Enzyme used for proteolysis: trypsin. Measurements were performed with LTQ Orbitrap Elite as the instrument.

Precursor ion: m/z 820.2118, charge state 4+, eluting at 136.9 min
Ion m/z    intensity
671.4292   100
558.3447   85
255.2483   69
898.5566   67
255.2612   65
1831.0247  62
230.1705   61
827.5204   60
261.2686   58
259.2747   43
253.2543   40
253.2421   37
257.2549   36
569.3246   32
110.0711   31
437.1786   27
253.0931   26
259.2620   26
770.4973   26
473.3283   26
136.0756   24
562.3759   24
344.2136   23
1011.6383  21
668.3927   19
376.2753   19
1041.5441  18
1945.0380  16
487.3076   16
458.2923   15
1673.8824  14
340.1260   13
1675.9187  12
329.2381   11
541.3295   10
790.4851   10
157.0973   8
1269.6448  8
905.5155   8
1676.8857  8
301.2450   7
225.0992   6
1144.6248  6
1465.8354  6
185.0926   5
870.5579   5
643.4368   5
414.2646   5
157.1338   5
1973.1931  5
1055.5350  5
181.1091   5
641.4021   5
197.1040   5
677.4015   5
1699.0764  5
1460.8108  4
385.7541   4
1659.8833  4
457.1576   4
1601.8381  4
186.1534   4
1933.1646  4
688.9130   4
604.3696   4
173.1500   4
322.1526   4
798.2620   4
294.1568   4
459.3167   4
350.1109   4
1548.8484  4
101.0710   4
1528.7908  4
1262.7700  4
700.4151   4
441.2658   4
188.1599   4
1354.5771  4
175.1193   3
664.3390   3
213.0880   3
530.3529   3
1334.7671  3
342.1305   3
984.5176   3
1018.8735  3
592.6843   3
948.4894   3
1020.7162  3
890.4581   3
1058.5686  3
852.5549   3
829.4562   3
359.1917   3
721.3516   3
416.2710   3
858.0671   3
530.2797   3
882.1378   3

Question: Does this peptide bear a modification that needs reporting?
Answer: Yep: a TMT 6/10/11-plex tag on the N-terminus, a TMT 6/10/11-plex tag on K19 and a TMT 6/10/11-plex tag on K25.

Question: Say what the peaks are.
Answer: {"imm(H)": 110.0711, "cleaved tag": 230.1705, "a1": 301.2450, "int. PSH": 322.1526, "b1": 329.2381, "int. SHD": 340.1260, "int. PDE": 342.1305, "y1": 376.2753, "b2": 416.2710, "int. PSHD": 437.1786, "int. DPDE": 457.1576, "a3": 459.3167, "b3": 487.3076, "a4": 530.3529, "b4": 558.3447, "y3": 562.3759, "a5": 643.4368, "b5": 671.4292, "y4": 677.4015, "y8++": 688.9130, "int. INK(+229.16)D": 700.4151, "b6": 770.4973, "y5": 790.4851, "b7": 827.5204, "a8": 870.5579, "b8": 898.5566, "y6": 905.5155, "b9": 1011.6383, "y7": 1262.7700, "b15": 1659.8833, "y12": 1831.0247}

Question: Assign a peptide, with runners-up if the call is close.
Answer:
1) (+229.16)-VSAAIVGALPSHDPDEINK(+229.16)DIDSVK(+229.16), 0.99